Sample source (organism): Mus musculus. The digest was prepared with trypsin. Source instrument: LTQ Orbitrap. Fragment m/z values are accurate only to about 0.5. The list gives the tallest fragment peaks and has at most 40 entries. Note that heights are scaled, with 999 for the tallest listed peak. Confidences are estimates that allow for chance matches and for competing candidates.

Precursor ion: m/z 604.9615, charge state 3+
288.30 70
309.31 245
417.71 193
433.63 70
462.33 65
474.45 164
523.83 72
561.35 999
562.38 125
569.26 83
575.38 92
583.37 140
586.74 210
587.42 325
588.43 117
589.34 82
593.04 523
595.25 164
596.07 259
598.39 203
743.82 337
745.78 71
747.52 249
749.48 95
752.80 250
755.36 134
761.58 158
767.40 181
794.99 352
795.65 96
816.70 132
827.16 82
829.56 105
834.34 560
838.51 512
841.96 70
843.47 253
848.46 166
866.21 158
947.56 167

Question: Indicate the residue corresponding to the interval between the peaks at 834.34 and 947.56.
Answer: gap=113.22; residue=leucine or isoleucine (L/I); residue mass=113.08

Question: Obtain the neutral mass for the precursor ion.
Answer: 1811.863 Da; that is (m/z − 1.00728) times 3.

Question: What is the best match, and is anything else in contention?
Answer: HSWNLEVLSGDHEQR[Label:13C(6)]
Match probability: 99%
Could also be: -

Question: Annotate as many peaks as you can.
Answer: [(309.31, "y_2"), (575.38, "y_4"), (288.30, "y_4 2+"), (747.52, "y_6"), (834.34, "y_7"), (417.71, "y_7 2+"), (947.56, "y_8"), (474.45, "y_8 2+"), (523.83, "y_9 2+"), (794.99, "y_13 2+"), (838.51, "y_14 2+"), (767.40, "b_6"), (433.63, "b_7 2+"), (752.80, "b_13 2+"), (749.48, "b_6-H2O"), (848.46, "b_7-H2O"), (743.82, "b_13-H2O 2+")]

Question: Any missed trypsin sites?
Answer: No site was missed.

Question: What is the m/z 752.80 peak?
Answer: That's b_13 2+ at m/z 752.80, in other words the first 13 residues (HSWNLEVLSGDHE), charge 2+.

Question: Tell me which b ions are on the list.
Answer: b6, b7 and b13.